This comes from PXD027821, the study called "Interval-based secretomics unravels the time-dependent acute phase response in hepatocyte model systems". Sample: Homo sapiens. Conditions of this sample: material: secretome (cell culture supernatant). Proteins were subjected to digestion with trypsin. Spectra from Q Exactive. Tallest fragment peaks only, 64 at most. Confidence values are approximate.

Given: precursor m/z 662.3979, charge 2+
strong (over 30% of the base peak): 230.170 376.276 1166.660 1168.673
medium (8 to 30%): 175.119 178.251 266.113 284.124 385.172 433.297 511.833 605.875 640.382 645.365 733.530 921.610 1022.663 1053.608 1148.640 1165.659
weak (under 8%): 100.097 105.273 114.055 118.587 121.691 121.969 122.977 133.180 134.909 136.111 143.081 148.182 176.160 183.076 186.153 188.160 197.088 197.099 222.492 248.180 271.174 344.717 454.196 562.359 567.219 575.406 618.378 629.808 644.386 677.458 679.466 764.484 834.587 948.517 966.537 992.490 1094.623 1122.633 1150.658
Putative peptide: (ac)-ASTTSTK(tmt)K(tmt)
ID confidence: 0.99
Mods: acetylation on the N-terminus, a TMT 6/10/11-plex tag on K7 and a TMT 6/10/11-plex tag on K8
Elemental formula: C51[13C]8H104N12[15N]2O19
Precursor error: +0.1 ppm
Backbone bonds with an ion: 7 of 7
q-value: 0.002
Source protein: E3 ubiquitin-protein ligase TRIM38 (TRIM38, O00635)
Observed mass: 1322.781 Da
Stretches of unproven order: none
Marked peaks: 114.06 -> b1, 183.08 -> b2-H2O, 230.17 -> intact tag, 284.12 -> b3-H2O, 376.28 -> y1, 385.17 -> b4-H2O, 511.83 -> y5++, 562.36 -> y6++, 605.88 -> y7++, 733.53 -> y2, 834.59 -> y3, 921.61 -> y4, 948.52 -> b7, 1022.66 -> y5